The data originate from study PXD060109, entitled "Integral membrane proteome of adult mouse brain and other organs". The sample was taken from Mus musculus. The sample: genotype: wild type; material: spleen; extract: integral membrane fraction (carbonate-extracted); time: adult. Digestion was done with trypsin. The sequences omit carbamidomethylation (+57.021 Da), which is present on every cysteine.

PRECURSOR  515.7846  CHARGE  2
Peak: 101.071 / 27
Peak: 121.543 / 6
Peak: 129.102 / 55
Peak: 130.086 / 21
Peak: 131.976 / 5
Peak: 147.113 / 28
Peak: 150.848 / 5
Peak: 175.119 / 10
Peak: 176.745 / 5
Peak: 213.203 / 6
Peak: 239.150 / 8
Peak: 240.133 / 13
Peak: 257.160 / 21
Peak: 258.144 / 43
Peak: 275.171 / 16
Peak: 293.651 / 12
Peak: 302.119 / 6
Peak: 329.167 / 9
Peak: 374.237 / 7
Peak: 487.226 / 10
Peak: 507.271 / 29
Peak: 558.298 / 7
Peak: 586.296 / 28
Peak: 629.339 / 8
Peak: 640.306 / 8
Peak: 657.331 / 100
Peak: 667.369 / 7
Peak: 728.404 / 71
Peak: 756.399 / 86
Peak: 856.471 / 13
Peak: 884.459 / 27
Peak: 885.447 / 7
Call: RENSVAVQK [99%]
Formula: C42H75N15O15; Calculated monoisotopic mass: 1029.5567 Da; Error: -2.0 ppm; Bond coverage: 5 of 8; Precursor neutral mass: 1029.555 Da; Stretches of unproven order: R1-S4
Assigned peaks: 657.331 [b6] | 756.399 [b7] | 728.404 [a7] | 129.102 [y1-H2O] | 258.144 [y2-NH3] | 507.271 [p-NH3++] | 147.113 [y1] | 586.296 [b5] | 101.071 [Q immonium] | 884.459 [b8] | 257.160 [y2-H2O] | 130.086 [y1-NH3] | 275.171 [y2] | 293.651 [b5++] | 487.226 [b4] | 329.167 [b6++] | 640.306 [b6-NH3] | 629.339 [a6] | 558.298 [a5] | 374.237 [y3]